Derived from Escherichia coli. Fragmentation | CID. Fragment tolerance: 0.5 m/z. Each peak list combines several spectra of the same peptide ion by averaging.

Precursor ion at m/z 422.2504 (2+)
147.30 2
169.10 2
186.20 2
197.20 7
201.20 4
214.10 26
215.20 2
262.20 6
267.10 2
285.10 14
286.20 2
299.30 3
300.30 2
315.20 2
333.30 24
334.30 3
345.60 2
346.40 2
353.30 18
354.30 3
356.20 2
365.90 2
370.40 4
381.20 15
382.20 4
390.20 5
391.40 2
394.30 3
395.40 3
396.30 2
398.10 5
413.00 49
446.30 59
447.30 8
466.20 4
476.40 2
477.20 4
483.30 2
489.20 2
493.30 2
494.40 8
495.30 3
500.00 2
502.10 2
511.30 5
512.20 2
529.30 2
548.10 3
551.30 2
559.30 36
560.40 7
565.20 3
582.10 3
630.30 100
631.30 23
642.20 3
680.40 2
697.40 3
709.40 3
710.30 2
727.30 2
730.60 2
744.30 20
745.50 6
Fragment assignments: 630.30 (y6) | 446.30 (y4) | 413.00 (precursor-H2O 2+) | 559.30 (y5) | 214.10 (b2) | 333.30 (y3) | 631.30 (y6 isotope) | 744.30 (y7) | 381.20 (b4-NH3) | 285.10 (b3) | 494.40 (b5-NH3) | 447.30 (y4 isotope) | 560.40 (y5 isotope) | 197.20 (b2-NH3) | 262.20 (y2) | 511.30 (b5) | 398.10 (b4) | 382.20 (b4-NH3 isotope) | 495.30 (b5-NH3 isotope) | 697.40 (b7) | 267.10 (b3-H2O) | 727.30 (y7-NH3) | 512.20 (b5 isotope)
Hits:
1) VNALLADK (0.99)
PTMs: none; Backbone bonds with an ion: 7 of 7; Source protein: Trehalose-6-phosphate synthase (otsA, P31677); Location: 109-116; Species: Escherichia coli